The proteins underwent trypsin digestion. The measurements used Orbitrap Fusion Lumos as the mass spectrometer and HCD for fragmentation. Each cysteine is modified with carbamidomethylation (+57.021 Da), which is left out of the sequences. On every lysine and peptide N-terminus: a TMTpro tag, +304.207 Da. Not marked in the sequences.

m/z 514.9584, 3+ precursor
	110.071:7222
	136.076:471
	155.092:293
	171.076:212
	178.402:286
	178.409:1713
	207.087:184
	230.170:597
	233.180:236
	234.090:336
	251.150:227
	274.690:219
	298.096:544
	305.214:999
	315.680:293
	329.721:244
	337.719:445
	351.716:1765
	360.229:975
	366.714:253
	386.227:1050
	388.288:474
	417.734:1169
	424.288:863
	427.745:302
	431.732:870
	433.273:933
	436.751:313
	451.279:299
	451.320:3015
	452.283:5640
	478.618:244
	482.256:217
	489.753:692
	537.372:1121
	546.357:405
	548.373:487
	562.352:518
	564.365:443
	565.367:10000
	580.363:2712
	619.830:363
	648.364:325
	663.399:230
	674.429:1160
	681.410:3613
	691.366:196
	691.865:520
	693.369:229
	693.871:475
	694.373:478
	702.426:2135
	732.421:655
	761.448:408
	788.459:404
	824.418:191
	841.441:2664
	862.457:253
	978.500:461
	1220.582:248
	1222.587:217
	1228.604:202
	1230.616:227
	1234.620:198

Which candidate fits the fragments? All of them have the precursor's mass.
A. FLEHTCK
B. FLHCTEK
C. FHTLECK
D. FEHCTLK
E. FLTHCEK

B: FLHCTEK. b and y ions with a match: 5 for A, 13 for B, 2 for C, 2 for D and 7 for E.

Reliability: 99%
Matched peaks: 451.320 -> y1 +K | 580.363 -> y2 +E | 681.410 -> y3 +T | 841.441 -> y4 +C | 978.500 -> y5 +H | 489.753 -> y5++ | 452.283 -> b1 +F | 565.367 -> b2 +L | 702.426 -> b3 +H | 351.716 -> b3++ | 862.457 -> b4 +C | 431.732 -> b4++ | 482.256 -> b5++ +T | 562.352 -> y2-H2O | 663.399 -> y3-H2O | 824.418 -> y4-NH3 | 424.288 -> a1 | 537.372 -> a2 | 674.429 -> a3 | 251.150 -> LH internal | 298.096 -> HC internal | 110.071 -> H immonium | 305.214 -> intact tag